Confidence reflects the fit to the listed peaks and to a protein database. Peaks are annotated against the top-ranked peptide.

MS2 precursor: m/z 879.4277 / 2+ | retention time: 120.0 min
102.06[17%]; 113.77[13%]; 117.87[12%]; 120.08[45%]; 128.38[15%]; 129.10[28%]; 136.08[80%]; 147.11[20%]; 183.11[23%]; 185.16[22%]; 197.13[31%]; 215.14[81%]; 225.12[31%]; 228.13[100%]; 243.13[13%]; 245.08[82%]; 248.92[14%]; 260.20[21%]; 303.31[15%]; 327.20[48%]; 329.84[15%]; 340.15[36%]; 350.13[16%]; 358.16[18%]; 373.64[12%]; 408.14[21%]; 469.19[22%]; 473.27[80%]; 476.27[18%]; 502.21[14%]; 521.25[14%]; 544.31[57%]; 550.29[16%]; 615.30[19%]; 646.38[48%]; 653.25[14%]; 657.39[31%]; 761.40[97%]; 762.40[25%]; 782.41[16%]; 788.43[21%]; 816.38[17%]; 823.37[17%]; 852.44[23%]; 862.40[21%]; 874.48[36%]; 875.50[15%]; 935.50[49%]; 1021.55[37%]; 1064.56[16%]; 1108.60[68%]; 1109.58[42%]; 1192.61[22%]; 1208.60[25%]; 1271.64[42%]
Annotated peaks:
- 147.11: y1
- 260.20: y2
- 476.27: y4
- 646.38: y6
- 761.40: y7
- 874.48: y8
- 1021.55: y9
- 1108.60: y10
- 1271.64: y11
- 243.13: b2
- 358.16: b3
- 129.10: y1-H2O
- 225.12: b2-H2O
- 340.15: b3-H2O
- 469.19: b4-H2O
- 102.06: a1
- 215.14: a2
- 245.08: int. DE
- 408.14: int. DEY
- 120.08: immonium F
- 136.08: immonium Y
Interpretation: EIDEYSFLN[Deamidated]GITDLK [0.99]
Molecular formula: C79H120N16O29
Theoretical neutral mass: 1756.8407 Da
Backbone bonds with an ion: 11 of 14
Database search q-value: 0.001
Measured neutral mass: 1756.841 Da
Residues the ladder does not order: E1-I2, G10-I11, T12-D13

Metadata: Digestion was done with trypsin. Fragmentation used: HCD.